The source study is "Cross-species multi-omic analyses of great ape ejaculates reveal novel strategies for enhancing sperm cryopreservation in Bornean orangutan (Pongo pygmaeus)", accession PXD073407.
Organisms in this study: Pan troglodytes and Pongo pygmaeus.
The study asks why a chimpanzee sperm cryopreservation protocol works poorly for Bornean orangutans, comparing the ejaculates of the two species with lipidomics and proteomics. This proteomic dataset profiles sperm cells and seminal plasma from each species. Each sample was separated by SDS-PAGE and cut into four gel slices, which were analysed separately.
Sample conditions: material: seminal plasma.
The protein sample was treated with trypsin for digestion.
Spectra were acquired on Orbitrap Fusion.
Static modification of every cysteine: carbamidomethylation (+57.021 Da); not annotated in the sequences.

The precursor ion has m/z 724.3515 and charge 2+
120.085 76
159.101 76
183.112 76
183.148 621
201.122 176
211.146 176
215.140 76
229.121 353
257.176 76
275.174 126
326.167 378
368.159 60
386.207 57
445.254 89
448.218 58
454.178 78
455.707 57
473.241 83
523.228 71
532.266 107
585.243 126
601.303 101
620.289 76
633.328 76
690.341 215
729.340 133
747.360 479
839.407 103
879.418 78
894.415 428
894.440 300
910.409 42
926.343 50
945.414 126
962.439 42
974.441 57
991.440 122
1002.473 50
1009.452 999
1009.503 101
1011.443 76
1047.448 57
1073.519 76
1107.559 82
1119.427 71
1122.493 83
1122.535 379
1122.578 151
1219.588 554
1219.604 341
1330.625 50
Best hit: VEPLDFGGTQEQK
Confidence: 99%
Modifications: none
Chemical formula: C63H98N16O23
Calculated monoisotopic mass: 1446.6991 Da
Residues the ladder does not order: V1-E2, Q10-E11, Q12-K13
Marked peaks:
275.17 → y(2)
532.27 → y(4)
633.33 → y(5)
690.34 → y(6)
747.36 → y(7)
894.44 → y(8)
1009.45 → y(9)
1122.54 → y(10)
1219.59 → y(11)
229.12 → b(2)
326.17 → b(3)
386.21 → y(3)-H2O
729.34 → y(7)-H2O
991.44 → y(9)-H2O
601.30 → y(11)-H2O++
1330.63 → y(12)-H2O
201.12 → a(2)
473.24 → internal PLDF